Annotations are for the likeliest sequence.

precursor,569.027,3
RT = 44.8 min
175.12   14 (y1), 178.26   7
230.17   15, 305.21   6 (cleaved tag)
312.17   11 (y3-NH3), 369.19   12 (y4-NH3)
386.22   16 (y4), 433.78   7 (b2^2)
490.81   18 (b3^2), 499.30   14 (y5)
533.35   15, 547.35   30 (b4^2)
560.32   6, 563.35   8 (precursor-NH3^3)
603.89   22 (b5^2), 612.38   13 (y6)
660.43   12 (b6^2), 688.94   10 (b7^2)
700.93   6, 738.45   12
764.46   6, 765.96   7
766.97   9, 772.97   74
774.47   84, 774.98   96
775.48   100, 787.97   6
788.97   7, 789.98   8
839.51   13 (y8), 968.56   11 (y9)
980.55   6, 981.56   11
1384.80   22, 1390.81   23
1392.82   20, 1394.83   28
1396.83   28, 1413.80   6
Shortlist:
1. (+304.21)-K(+304.21)ENIILGPGR (prob. 0.65)
2. (+304.21)-K(+304.21)ENILLGPGR (prob. 0.35)
The I/L forms fit the peaks equally well.
Precursor neutral mass: 1704.059 Da

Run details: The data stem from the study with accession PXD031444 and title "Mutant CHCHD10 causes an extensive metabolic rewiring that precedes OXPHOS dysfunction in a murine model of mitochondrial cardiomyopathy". The specimen is from Mus musculus. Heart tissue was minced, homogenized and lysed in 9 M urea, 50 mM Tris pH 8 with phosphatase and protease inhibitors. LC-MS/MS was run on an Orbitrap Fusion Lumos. Sample details: material: heart. For digestion, trypsin was used. The instrument was Orbitrap Fusion Lumos, and the fragmentation method was HCD.